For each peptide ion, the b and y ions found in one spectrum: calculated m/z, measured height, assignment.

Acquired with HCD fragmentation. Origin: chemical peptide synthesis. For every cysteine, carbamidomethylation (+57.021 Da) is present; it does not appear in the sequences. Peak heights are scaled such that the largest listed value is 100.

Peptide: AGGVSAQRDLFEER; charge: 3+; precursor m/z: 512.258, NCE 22
MZ 129.066 INT 6.0 [b2] / MZ 175.119 INT 0.5 [y1] / MZ 186.087 INT 4.4 [b3] / MZ 285.156 INT 8.3 [b4] / MZ 290.640 INT 0.6 [y4++]
MZ 304.162 INT 1.6 [y2] / MZ 364.196 INT 0.2 [b8++] / MZ 372.188 INT 1.3 [b5] / MZ 421.709 INT 1.0 [b9++] / MZ 433.204 INT 1.9 [y3]
MZ 443.225 INT 0.7 [b6] / MZ 478.251 INT 1.8 [b10++] / MZ 482.746 INT 1.3 [y7++] / MZ 546.775 INT 4.5 [y8++] / MZ 551.786 INT 0.4 [b11++]
MZ 571.283 INT 0.1 [b7] / MZ 580.273 INT 5.5 [y4] / MZ 582.294 INT 13.2 [y9++] / MZ 616.307 INT 0.3 [b12++] / MZ 625.810 INT 100.0 [y10++]
MZ 675.344 INT 7.7 [y11++] / MZ 693.357 INT 0.8 [y5] / MZ 703.855 INT 33.7 [y12++] / MZ 732.365 INT 32.1 [y13++] / MZ 808.384 INT 0.7 [y6]
MZ 842.411 INT 0.6 [b9] / MZ 955.496 INT 0.6 [b10]

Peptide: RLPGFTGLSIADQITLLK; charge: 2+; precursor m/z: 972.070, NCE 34
MZ 147.113 INT 39.0 [y1] / MZ 260.197 INT 33.8 [y2] / MZ 270.192 INT 16.6 [b2] / MZ 373.281 INT 13.1 [y3] / MZ 465.264 INT 10.4 [b9++]
MZ 474.329 INT 29.7 [y4] / MZ 557.324 INT 13.0 [b11++] / MZ 614.838 INT 13.2 [b12++] / MZ 672.383 INT 10.1 [b6] / MZ 678.867 INT 31.2 [b13++]
MZ 715.471 INT 18.5 [y6] / MZ 729.404 INT 16.2 [b7] / MZ 735.409 INT 30.9 [b14++] / MZ 785.933 INT 33.3 [b15++] / MZ 842.475 INT 37.1 [b16++]
MZ 842.488 INT 37.1 [b8] / MZ 929.520 INT 37.6 [b9] / MZ 1014.619 INT 15.1 [y9] / MZ 1042.604 INT 41.9 [b10] / MZ 1113.641 INT 36.9 [b11]
MZ 1228.668 INT 100.0 [b12] / MZ 1356.727 INT 46.6 [b13] / MZ 1469.811 INT 15.6 [b14] / MZ 1570.859 INT 17.0 [b15] / MZ 1683.943 INT 18.2 [b16]

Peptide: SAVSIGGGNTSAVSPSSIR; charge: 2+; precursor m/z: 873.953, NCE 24
MZ 159.076 INT 5.4 [b2] / MZ 175.119 INT 7.4 [y1] / MZ 258.145 INT 15.5 [b3] / MZ 288.203 INT 2.7 [y2] / MZ 345.177 INT 20.9 [b4]
MZ 375.235 INT 3.7 [y3] / MZ 452.248 INT 0.7 [y9++] / MZ 458.261 INT 9.8 [b5] / MZ 462.267 INT 1.2 [y4] / MZ 515.282 INT 5.8 [b6]
MZ 559.320 INT 52.7 [y5] / MZ 572.304 INT 2.5 [b7] / MZ 616.815 INT 0.8 [y13++] / MZ 629.325 INT 2.6 [b8] / MZ 645.326 INT 8.7 [y14++]
MZ 646.352 INT 89.3 [y6] / MZ 701.868 INT 19.2 [y15++] / MZ 743.368 INT 4.6 [b9] / MZ 745.384 INT 19.6 [y16++] / MZ 794.918 INT 13.8 [y17++]
MZ 816.457 INT 15.9 [y8] / MZ 830.437 INT 0.5 [y18++] / MZ 844.416 INT 9.5 [b10] / MZ 903.489 INT 24.5 [y9] / MZ 931.448 INT 4.3 [b11]
MZ 1002.485 INT 3.4 [b12] / MZ 1004.537 INT 15.0 [y10] / MZ 1101.553 INT 13.6 [b13] / MZ 1118.580 INT 9.4 [y11] / MZ 1175.601 INT 13.4 [y12]
MZ 1188.585 INT 6.9 [b14] / MZ 1232.623 INT 30.0 [y13] / MZ 1285.638 INT 0.4 [b15] / MZ 1289.644 INT 100.0 [y14] / MZ 1372.670 INT 0.5 [b16]
MZ 1402.729 INT 9.5 [y15] / MZ 1459.702 INT 0.3 [b17] / MZ 1489.760 INT 10.2 [y16] / MZ 1572.786 INT 0.8 [b18] / MZ 1588.829 INT 0.4 [y17]

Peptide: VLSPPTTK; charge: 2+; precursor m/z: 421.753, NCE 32
MZ 147.113 INT 4.0 [y1] / MZ 213.160 INT 34.8 [b2] / MZ 248.160 INT 7.9 [y2] / MZ 272.160 INT 13.4 [y5++] / MZ 300.192 INT 3.1 [b3]
MZ 315.676 INT 1.5 [y6++] / MZ 349.208 INT 3.7 [y3] / MZ 446.261 INT 38.9 [y4] / MZ 543.314 INT 81.1 [y5] / MZ 630.346 INT 100.0 [y6]
MZ 743.430 INT 12.3 [y7]

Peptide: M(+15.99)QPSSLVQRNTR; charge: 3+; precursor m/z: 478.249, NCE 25
MZ 175.119 INT 0.3 [y1] / MZ 273.659 INT 0.1 [y4++] / MZ 276.101 INT 10.2 [b2] / MZ 276.167 INT 0.1 [y2] / MZ 337.688 INT 0.4 [y5++]
MZ 373.154 INT 0.2 [b3] / MZ 387.222 INT 0.9 [y6++] / MZ 390.210 INT 0.1 [y3] / MZ 443.764 INT 0.7 [y7++] / MZ 460.186 INT 0.1 [b4]
MZ 487.281 INT 1.9 [y8++] / MZ 530.797 INT 4.0 [y9++] / MZ 546.311 INT 0.1 [y4] / MZ 579.323 INT 100.0 [y10++] / MZ 643.352 INT 3.1 [y11++]
MZ 674.369 INT 0.1 [y5]

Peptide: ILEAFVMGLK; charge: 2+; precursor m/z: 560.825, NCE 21
MZ 147.113 INT 2.7 [y1] / MZ 227.175 INT 54.2 [b2] / MZ 260.197 INT 0.5 [y2] / MZ 317.218 INT 4.5 [y3] / MZ 347.701 INT 0.4 [y6++]
MZ 356.218 INT 10.7 [b3] / MZ 427.255 INT 5.0 [b4] / MZ 447.741 INT 3.1 [y8++] / MZ 448.259 INT 4.9 [y4] / MZ 504.283 INT 7.7 [y9++]
MZ 547.327 INT 6.4 [y5] / MZ 574.324 INT 1.9 [b5] / MZ 673.392 INT 1.6 [b6] / MZ 694.396 INT 13.7 [y6] / MZ 765.433 INT 23.9 [y7]
MZ 804.432 INT 1.1 [b7] / MZ 861.454 INT 0.6 [b8] / MZ 894.475 INT 100.0 [y8] / MZ 974.538 INT 1.7 [b9] / MZ 1007.559 INT 15.6 [y9]

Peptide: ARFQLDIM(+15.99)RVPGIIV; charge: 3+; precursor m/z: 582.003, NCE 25
MZ 118.086 INT 6.8 [y1] / MZ 231.170 INT 7.4 [y2] / MZ 422.737 INT 0.3 [b7++] / MZ 498.329 INT 1.7 [y5] / MZ 574.306 INT 1.3 [b9++]
MZ 623.840 INT 6.4 [b10++] / MZ 700.877 INT 15.2 [b12++] / MZ 731.383 INT 1.6 [b6] / MZ 753.498 INT 0.3 [y7] / MZ 757.419 INT 100.0 [b13++]
MZ 813.961 INT 46.5 [b14++] / MZ 900.534 INT 0.3 [y8]

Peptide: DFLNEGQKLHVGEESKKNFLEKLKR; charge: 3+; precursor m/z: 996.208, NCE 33
MZ 175.119 INT 62.2 [y1] / MZ 263.103 INT 100.0 [b2] / MZ 303.214 INT 8.6 [y2] / MZ 376.187 INT 22.8 [b3] / MZ 416.298 INT 8.3 [y3]
MZ 490.230 INT 11.8 [b4] / MZ 544.393 INT 25.9 [y4] / MZ 588.367 INT 26.7 [y9++] / MZ 591.799 INT 4.7 [b10++] / MZ 619.272 INT 12.0 [b5]
MZ 652.414 INT 7.5 [y10++] / MZ 673.436 INT 19.3 [y5] / MZ 676.294 INT 4.0 [b6] / MZ 695.930 INT 22.4 [y11++] / MZ 734.365 INT 4.7 [b13++]
MZ 760.451 INT 15.1 [y12++] / MZ 786.520 INT 28.3 [y6] / MZ 798.886 INT 6.8 [b14++] / MZ 853.483 INT 50.6 [y14++] / MZ 903.018 INT 36.2 [y15++]
MZ 933.588 INT 27.8 [y7] / MZ 970.497 INT 13.1 [b17++] / MZ 971.547 INT 67.9 [y16++] / MZ 1027.519 INT 10.4 [b18++] / MZ 1028.089 INT 43.8 [y17++]
MZ 1045.531 INT 17.1 [b9] / MZ 1047.631 INT 70.0 [y8] / MZ 1092.137 INT 25.7 [y18++] / MZ 1156.166 INT 7.4 [y19++] / MZ 1175.726 INT 40.8 [y9]
MZ 1182.590 INT 9.6 [b10] / MZ 1184.677 INT 60.4 [y20++] / MZ 1249.198 INT 19.7 [y21++] / MZ 1281.659 INT 5.3 [b11] / MZ 1303.821 INT 5.6 [y10]
MZ 1306.219 INT 25.0 [y22++] / MZ 1362.761 INT 7.6 [y23++] / MZ 1390.853 INT 6.5 [y11]